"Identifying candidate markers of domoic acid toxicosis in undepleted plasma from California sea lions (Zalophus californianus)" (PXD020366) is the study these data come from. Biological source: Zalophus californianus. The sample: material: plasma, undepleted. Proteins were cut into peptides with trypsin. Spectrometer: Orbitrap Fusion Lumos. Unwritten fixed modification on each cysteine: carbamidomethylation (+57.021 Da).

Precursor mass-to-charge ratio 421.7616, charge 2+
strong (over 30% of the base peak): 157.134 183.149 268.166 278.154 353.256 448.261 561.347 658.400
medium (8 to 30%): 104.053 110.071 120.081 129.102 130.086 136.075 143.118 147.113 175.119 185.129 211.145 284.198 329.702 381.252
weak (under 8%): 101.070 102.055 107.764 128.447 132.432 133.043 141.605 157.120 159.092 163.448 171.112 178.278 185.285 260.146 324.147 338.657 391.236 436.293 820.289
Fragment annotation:
y_1: 147.11
y_2: 278.15
y_3: 391.24
y_4: 448.26
y_5: 561.35
y_6: 658.40
y_6++: 329.70
b_2: 185.13
y_1-H2O: 129.10
y_1-NH3: 130.09
y_2-H2O: 260.15
a_2: 157.13
internal-IG-CO: 143.12
internal-IG: 171.11
internal-IP-CO: 183.15
internal-IP: 211.15
internal-PIG: 268.17
internal-IGL: 284.20
internal-IPIG: 381.25
imm M: 104.05
Top candidate: AIPIGLMK, near certain, 99%
Mods: none
Chemical formula: C39H71N9O9S
Calculated mass: 841.5095 Da
Mass error: -1.1 ppm
Explained intensity: 78%
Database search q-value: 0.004
Protein match: Complement factor H isoform X1 (CFH, A0A6P9ETT6)
Protein positions: 719-726
Species: Zalophus californianus
Order not fixed by the main ion series: A1-I2